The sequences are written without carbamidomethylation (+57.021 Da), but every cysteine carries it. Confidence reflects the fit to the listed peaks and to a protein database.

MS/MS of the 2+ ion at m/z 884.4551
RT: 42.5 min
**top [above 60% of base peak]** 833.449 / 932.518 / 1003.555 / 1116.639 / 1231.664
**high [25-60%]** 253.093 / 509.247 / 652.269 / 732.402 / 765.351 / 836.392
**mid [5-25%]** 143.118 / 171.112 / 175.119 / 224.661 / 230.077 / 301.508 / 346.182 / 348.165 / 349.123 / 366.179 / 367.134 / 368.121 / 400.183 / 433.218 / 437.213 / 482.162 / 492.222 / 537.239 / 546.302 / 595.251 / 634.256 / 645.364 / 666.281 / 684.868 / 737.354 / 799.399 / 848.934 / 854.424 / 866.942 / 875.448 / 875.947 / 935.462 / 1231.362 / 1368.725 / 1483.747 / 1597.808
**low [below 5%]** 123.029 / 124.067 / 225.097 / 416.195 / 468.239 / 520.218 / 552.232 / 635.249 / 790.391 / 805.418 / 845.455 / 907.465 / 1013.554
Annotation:
* 143.118 = a2
* 171.112 = b2
* 175.119 = y1
* 225.097 = int. DH-CO
* 230.077 = int. ND
* 253.093 = int. DH
* 346.182 = y3
* 366.179 = int. HDL
* 367.134 = int. NDH
* 368.121 = int. DHD
* 400.183 = b4
* 416.195 = y4-NH3
* 433.218 = y4
* 437.213 = int. HDLA
* 468.239 = b9^2
* 482.162 = int. NDHD
* 509.247 = a5
* 520.218 = b5-NH3
* 537.239 = b5
* 546.302 = y5
* 634.256 = b6-H2O
* 635.249 = b6-NH3
* 645.364 = y6
* 652.269 = b6
* 684.868 = y13^2
* 732.402 = y7
* 737.354 = a7
* 765.351 = b7
* 790.391 = y15-H2O^2
* 799.399 = y15^2
* 833.449 = y8
* 836.392 = b8
* 848.934 = y16^2
* 875.448 = precursor-H2O^2
* 875.947 = precursor-NH3^2
* 907.465 = a9
* 932.518 = y9
* 935.462 = b9
* 1003.555 = y10
* 1116.639 = y11
* 1231.664 = y12
* 1368.725 = y13
* 1483.747 = y14
* 1597.808 = y15
Likeliest peptide: AVNDHDLAVTSVLSGNR, probability 0.99
Chemical formula: C73H122N24O27; Precursor error: +2.6 ppm; Bond coverage: 15 of 16; Measured neutral mass: 1766.896 Da

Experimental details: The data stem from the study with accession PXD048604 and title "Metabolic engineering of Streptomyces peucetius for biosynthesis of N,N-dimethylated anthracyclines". Organism: Streptomyces peucetius subsp. caesius. The digest was prepared with trypsin. Spectra were recorded on Q Exactive HF using HCD fragmentation.